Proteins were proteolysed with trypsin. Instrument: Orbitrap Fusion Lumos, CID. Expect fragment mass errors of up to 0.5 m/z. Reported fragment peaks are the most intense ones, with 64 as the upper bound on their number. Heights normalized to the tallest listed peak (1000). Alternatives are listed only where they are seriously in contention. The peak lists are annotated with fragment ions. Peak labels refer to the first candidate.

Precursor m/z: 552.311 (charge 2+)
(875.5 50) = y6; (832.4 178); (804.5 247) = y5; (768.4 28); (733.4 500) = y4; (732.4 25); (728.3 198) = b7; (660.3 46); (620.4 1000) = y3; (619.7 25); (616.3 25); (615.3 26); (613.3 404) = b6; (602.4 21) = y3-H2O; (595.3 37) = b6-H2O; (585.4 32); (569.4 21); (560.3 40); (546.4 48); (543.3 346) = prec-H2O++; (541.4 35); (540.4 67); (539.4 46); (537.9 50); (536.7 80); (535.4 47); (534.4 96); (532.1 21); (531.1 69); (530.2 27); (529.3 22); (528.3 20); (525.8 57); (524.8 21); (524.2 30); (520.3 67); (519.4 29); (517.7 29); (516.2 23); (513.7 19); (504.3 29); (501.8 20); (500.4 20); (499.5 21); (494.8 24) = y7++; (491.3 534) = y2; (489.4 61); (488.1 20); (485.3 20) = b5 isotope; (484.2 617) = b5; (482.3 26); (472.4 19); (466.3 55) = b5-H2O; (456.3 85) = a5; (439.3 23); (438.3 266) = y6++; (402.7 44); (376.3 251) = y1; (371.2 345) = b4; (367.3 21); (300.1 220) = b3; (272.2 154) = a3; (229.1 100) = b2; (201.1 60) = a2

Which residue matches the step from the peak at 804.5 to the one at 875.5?
Gap 71.0: alanine (A), residue mass 71.0.

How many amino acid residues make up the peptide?
It contains 8 residues.

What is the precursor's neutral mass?
1102.607 Da, i.e. (m/z − 1.00728) × 2.

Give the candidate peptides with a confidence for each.
DLAALEDK(tmt) (firm)

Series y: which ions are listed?
y1, y2, y3, y4, y5, y6 and y7.

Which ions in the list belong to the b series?
b2, b3, b4, b5, b6 and b7.

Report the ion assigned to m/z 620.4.
The ion observed at m/z 620.4 is y3. It represents the last 3 residues (EDK), charge 1+.